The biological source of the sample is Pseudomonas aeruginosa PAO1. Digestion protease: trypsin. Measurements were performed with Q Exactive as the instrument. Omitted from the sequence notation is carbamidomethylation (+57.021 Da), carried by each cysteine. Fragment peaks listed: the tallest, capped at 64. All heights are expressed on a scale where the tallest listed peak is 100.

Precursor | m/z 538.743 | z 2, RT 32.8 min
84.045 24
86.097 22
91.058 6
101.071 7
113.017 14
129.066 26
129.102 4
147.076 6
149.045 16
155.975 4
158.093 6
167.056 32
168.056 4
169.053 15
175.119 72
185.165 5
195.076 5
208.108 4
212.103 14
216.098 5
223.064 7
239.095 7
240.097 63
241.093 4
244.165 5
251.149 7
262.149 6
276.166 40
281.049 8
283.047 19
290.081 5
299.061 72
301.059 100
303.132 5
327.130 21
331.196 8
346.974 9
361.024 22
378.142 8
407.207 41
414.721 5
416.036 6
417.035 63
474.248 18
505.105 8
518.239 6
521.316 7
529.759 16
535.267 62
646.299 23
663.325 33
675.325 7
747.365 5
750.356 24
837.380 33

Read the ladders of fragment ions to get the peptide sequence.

The precursor has m/z 538.743 and charge 2+, which gives a neutral mass of 1075.471 Da.

The y series goes from the C-terminus, and its starting value is water plus a proton (19.018):
y1 175.119: +156.101 = R
y2 276.166: +101.047 = T
y3 407.207: +131.041 = M
y4 535.267: +128.060 = Q
y5 663.325: +128.058 = Q
y6 750.356: +87.031 = S
y7 837.380: +87.024 = S
From the final y ion to the full peptide (MH+): 239.10 = a gap, left open

From the N-terminus, the b series, with one proton (1.007) as its origin:
b? 240.097: +239.090 = a gap, left open
b? 327.130: +87.033 = S

That gives <gap 239.090>SSQQMTR; these steps do not settle the rest.

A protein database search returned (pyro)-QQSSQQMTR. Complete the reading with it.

(pyro)-QQ accounts for the 239.090 gap (calc. 239.091).
Its calculated mass is 1075.472 Da, and the precursor gives 1075.471.

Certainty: 0.99
Assignments:
m/z 175.119: y1
m/z 240.097: b2
m/z 535.267: y4
m/z 407.207: y3
m/z 276.166: y2
m/z 837.380: y7
m/z 663.325: y5
m/z 750.356: y6
m/z 84.045: a1
m/z 646.299: y5-17
m/z 327.130: b3
m/z 212.103: a2
m/z 101.071: Q immonium
m/z 518.239: y4-17
m/z 158.093: y1-17
m/z 216.098: int QS
m/z 303.132: int QSS